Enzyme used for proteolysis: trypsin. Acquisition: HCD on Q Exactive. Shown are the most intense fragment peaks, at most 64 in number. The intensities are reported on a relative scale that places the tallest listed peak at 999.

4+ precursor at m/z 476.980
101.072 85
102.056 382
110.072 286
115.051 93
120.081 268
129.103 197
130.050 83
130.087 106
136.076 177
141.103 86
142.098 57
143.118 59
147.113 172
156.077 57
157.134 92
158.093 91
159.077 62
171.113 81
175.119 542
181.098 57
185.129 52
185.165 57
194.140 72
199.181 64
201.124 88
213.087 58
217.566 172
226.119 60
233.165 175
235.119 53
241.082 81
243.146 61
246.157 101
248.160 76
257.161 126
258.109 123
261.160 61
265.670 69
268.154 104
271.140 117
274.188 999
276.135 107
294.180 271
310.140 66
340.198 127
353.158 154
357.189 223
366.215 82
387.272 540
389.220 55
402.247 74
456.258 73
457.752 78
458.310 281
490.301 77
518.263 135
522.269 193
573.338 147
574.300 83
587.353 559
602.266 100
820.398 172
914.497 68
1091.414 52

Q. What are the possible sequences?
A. NK(+114.04)VC(+57.02)GHTYEEDAIVR
Certainty: very high
Alternative assignments: none

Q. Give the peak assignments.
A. y2 (274.188), y1 (175.119), y3 (387.272), E immonium (102.056), H immonium (110.072), y4 (458.310), b2 (357.189), Y immonium (136.076), y5 (573.338), y2-NH3 (257.161), b9²⁺ (602.266), y1-NH3 (158.093), b3 (456.258), y3²⁺ (194.140)

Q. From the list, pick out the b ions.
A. b2, b3 and b9.